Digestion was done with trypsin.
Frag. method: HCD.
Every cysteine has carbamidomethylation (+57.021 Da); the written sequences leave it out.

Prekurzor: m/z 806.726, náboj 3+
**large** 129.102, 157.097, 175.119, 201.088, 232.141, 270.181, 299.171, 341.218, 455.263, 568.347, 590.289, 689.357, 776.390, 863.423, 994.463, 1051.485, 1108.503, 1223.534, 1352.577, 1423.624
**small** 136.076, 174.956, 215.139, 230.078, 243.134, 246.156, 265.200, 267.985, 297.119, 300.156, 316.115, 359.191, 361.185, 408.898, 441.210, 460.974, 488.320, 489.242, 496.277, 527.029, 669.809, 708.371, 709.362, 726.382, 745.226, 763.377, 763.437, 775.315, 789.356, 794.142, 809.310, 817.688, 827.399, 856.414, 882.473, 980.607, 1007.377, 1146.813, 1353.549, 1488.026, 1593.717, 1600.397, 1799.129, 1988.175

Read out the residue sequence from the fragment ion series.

The neutral mass is 2417.156 Da for the 3+ precursor at m/z 806.726.

y series read C-terminus first; origin at water plus a proton (19.018):
y1 175.119: +156.101 = R
y2 232.141: +57.022 = G
y3 361.185: +129.044 = E
y4 489.242: +128.057 = Q
y5 590.289: +101.047 = T
y6 689.357: +99.068 = V
y7 776.390: +87.033 = S
y8 863.423: +87.033 = S
y9 994.463: +131.040 = M
y10 1051.485: +57.022 = G
y11 1108.503: +57.018 = G
y12 1223.534: +115.031 = D
y13 1352.577: +129.043 = E
y14 1423.624: +71.047 = A
y16 1593.717: +170.093 = tentatively A + V, or G + L/I, order unknown
Delta mass, final y ion to intact peptide (MH+): 824.45 = an unresolved gap

From the N-terminus, the b series, with one proton (1.007) as its origin:
b(n) 157.097: +156.090 = tentatively R, or G + V, order unknown
b(n) 270.181: +113.084 = L/I
b(n) 341.218: +71.037 = A
b(n) 455.263: +114.045 = N
b(n) 568.347: +113.084 = L/I
b(n) 882.473: +314.126 = tentatively Q + W, order unknown

The complement of y 1593.717 lies 257.11 from b 568.347: tentatively A + W, or E + Q, order unknown
The complement of y 1593.717 lies 57.02 from b 882.473: G
The complement of y 1423.624 lies 113.07 from b 882.473: L/I

Partial sequence: {156.090}LANL{257.11}GLAEDGGMSSVTQEGR. I and L are not distinguished.

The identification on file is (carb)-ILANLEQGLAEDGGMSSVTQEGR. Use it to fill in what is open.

- (carb)-I: calculated 156.090, observed 156.090
- EQ: calculated 257.101, observed 257.11
Whole peptide: calculated 2417.149 Da, measured 2417.156.

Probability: 0.99
Annotated peaks: a1 129.10, b1 157.10, y1 175.12, internal AE 201.09, internal LE-CO 215.14, internal DGG 230.08, y2 232.14, internal LE 243.13, b2 270.18, internal LAN 299.17, internal AED 316.12, b3 341.22, y3 361.19, b4 455.26, y4 489.24, b5 568.35, y5 590.29, y6 689.36, y7 776.39, y8 863.42, b8 882.47, y9 994.46, y10 1051.49, y11 1108.50, y12 1223.53, y13 1352.58, y14 1423.62, y16 1593.72